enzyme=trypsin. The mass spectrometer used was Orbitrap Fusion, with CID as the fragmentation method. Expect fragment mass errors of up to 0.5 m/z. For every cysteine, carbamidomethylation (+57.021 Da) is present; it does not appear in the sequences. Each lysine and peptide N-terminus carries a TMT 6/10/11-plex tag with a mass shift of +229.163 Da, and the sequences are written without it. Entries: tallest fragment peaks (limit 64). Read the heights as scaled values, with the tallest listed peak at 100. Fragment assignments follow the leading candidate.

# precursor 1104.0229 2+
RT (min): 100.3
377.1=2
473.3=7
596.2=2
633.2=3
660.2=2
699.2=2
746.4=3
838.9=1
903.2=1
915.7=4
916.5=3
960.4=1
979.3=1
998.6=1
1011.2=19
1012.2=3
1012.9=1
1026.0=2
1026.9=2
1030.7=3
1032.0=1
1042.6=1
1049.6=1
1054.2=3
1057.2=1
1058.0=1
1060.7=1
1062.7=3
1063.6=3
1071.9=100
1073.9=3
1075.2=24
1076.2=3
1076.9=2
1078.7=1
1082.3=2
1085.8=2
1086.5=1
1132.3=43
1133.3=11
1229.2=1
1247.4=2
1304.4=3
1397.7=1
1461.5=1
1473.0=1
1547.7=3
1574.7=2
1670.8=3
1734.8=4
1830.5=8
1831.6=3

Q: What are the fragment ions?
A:
y7+ 1132.3
b8+ 1075.2
y7+ M+1 1133.3
y14+ 1830.5
y2+ 473.3
y14++ 915.7
b13+ 1734.8
b8+ M+1 1076.2
y3+ 633.2
y4+ 746.4
y11+ 1547.7
b12+ 1574.7
b11+ 1461.5
b7+ 960.4

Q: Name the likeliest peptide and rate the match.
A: M[+15.9949]PGEGWGDPCELCPK
Conf.: near certain, 99%

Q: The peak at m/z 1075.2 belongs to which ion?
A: Identity of m/z 1075.2: b8+ - the first 8 residues (MPGEGWGD), charge 1+.

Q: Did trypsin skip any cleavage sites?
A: None were missed.